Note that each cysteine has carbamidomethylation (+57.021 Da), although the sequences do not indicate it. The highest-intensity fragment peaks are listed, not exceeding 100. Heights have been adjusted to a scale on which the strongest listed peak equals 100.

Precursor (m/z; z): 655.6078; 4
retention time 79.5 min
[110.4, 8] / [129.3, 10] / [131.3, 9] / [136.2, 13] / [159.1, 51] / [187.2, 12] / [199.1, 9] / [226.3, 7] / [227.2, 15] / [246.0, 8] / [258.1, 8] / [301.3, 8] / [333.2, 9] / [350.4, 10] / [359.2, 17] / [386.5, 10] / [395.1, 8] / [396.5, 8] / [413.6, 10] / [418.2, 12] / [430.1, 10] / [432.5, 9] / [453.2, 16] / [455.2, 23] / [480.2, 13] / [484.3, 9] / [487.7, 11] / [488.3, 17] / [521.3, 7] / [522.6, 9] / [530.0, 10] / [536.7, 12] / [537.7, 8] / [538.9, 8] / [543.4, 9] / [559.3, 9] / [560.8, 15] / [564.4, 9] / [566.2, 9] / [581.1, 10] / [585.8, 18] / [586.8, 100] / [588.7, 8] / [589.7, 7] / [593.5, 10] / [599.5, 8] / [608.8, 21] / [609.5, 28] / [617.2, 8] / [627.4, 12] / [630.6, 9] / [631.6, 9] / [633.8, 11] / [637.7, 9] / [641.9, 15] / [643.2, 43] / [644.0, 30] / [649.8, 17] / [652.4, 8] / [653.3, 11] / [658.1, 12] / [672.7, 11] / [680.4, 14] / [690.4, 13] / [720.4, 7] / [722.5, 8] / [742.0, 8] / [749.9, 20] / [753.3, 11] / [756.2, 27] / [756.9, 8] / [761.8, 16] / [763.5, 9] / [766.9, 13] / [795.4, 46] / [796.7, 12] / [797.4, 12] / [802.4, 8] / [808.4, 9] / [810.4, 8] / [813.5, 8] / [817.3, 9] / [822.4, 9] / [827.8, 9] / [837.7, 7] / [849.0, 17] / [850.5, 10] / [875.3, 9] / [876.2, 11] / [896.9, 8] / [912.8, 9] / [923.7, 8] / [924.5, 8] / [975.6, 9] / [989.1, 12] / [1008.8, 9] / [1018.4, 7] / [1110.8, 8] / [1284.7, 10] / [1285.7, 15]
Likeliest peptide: IVHGALDRLPVLPEWQDASYLAR (prob. 99%)
Formula: C120H187N33O33
Calculated monoisotopic mass: 2618.3969 Da
Precursor error: +2.0 ppm
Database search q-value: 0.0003
Protein: ATP-dependent DNA helicase RecG (recG, A0AAX3WGU7)
Location: 199-221
Annotation: y2 (246.0) | y3 (359.2) | y6 (680.4) | y7 (795.4) | y8 (923.7) | b3 (350.4) | b9 (975.6) | b9(2+) (488.3) | b11(2+) (586.8) | b12 (1284.7) | b12(2+) (643.2) | b14(2+) (756.2) | b15(2+) (849.0) | immonium Y (136.2) | immonium W (159.1)

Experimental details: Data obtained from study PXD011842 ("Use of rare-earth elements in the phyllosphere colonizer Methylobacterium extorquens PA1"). The sample material stems from Methylorubrum extorquens PA1. The sample: strain: PA1; material: bacterial cells. Proteolytic enzyme: trypsin. Fragmentation: HCD; instrument: Orbitrap Fusion. Fragment m/z values are accurate only to about 0.5.